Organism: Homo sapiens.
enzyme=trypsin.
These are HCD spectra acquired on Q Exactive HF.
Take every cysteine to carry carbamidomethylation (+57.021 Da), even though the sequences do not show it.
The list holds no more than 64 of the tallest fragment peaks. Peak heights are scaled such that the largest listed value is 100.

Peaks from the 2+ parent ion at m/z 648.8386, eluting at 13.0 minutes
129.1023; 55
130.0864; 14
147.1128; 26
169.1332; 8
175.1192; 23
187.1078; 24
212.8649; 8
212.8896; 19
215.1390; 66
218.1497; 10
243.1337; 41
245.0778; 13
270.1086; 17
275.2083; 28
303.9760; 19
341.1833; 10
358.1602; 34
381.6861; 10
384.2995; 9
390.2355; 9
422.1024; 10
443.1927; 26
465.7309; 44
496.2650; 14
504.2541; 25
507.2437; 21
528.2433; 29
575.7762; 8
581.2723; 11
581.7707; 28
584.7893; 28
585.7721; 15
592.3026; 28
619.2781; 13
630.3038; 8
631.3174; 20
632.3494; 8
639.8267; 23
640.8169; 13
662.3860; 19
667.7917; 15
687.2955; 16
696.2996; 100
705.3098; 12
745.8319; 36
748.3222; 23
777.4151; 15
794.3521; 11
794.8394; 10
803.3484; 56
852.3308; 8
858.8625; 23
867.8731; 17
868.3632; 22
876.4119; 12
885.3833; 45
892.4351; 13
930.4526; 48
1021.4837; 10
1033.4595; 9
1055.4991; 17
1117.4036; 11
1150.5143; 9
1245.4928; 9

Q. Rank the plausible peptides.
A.
* KLGIHEDSQNR, 99%

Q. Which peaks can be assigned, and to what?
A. {"y_7": 885.3833, "y_9++": 528.2433, "y_10++": 584.7893, "y_7++": 443.1927, "y_4": 504.2541, "y_1": 175.1192, "y_6": 748.3222, "precursor-H2O++": 639.8267, "y_7-NH3": 868.3632, "y_9": 1055.4991, "y_5": 619.2781, "y_10-H2O++": 575.7762}

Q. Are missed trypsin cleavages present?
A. 1 skipped, after K1.

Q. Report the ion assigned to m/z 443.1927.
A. m/z 443.1927 is assigned as y_7++, that is, the last 7 residues (HEDSQNR), charge 2+.